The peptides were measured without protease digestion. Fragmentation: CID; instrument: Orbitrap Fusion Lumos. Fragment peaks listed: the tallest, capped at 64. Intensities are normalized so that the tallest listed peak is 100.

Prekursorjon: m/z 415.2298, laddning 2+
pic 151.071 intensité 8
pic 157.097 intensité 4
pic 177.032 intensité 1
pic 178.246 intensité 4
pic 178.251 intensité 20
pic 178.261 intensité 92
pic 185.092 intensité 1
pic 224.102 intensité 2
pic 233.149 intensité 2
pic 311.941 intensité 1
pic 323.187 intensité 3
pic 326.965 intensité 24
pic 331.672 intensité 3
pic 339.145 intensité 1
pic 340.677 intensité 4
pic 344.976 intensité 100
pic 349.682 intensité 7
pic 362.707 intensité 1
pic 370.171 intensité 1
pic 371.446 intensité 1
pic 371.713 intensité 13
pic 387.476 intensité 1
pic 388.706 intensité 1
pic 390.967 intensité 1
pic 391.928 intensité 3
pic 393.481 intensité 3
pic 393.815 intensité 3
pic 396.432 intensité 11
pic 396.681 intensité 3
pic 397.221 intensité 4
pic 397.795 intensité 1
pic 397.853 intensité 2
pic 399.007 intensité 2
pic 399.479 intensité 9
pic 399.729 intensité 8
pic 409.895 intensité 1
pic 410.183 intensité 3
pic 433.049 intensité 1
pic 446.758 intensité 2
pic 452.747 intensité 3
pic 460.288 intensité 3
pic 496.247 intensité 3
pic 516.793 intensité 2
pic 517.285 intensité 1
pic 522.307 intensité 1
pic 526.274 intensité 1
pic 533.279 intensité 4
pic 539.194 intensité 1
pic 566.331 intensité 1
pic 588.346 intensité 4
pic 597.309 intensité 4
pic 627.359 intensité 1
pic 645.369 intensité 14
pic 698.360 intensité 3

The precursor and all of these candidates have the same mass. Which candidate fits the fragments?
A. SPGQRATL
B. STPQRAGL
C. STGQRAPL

SPGQRATL, listed as A.

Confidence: 0.99
Peak identities: 157.097 = a2 | 185.092 = b2 | 224.102 = b3-H2O | 233.149 = y2 | 323.187 = y6++ | 340.677 = b7-H2O++ | 349.682 = b7++ | 362.707 = y7-H2O++ | 370.171 = b4 | 371.713 = y7++ | 460.288 = y4 | 526.274 = b5 | 588.346 = y5 | 597.309 = b6 | 627.359 = y6-H2O | 645.369 = y6 | 698.360 = b7